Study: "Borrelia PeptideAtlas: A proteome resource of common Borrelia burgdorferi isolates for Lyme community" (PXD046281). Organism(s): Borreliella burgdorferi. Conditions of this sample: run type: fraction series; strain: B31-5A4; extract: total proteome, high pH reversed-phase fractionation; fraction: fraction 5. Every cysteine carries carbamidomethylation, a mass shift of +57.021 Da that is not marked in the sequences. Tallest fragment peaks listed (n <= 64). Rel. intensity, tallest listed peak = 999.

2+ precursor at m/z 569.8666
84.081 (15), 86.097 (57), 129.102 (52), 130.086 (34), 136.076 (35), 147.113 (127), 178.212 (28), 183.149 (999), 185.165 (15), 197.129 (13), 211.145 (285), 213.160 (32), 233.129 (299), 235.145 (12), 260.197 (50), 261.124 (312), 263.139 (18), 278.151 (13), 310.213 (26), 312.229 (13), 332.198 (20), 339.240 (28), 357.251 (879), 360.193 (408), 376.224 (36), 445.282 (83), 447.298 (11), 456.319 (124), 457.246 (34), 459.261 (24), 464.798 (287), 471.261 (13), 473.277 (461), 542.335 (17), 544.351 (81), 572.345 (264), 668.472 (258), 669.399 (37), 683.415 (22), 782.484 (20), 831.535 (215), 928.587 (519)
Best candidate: unknown
Neutral mass: 1137.719 Da